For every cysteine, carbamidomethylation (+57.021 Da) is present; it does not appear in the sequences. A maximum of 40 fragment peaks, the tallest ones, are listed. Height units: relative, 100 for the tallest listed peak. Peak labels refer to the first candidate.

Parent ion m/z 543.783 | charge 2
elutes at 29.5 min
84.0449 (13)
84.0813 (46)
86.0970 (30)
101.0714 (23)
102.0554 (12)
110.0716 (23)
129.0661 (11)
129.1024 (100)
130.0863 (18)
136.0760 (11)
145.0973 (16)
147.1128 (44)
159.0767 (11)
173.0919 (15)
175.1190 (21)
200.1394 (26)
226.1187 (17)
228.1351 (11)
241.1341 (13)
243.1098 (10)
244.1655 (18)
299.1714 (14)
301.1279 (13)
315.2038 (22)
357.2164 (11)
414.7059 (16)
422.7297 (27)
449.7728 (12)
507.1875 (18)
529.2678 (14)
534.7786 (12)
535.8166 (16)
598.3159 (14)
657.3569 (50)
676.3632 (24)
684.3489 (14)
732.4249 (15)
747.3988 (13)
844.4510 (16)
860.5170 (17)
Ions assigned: 147.11 [y1], 676.36 [y7], 747.40 [y8], 844.45 [y9], 422.73 [y9^2], 129.07 [b2], 243.11 [b4], 129.10 [y1-H2O], 130.09 [y1-NH3], 315.20 [y3-H2O], 101.07 [a2], 534.78 [p-H2O^2], 226.12 [int(GPA)], 84.04 [Q-NH3 immonium], 84.08 [K-NH3 immonium]
Best hit: GAGGPASAQGSVK
Confidence in the match: probable, 90%
Mods: none | Bonds covered: 5 of 12 | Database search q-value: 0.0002 | Protein's organism: Homo sapiens | Observed mass: 1085.551 Da | Order not shown by the fragments: G1-A2, S7-V12

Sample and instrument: Species: Homo sapiens. Conditions of this sample: material: cells; extract: anti-Flag immunoprecipitation. Proteins were proteolysed with trypsin. How were the spectra acquired? On Q Exactive HF, using HCD.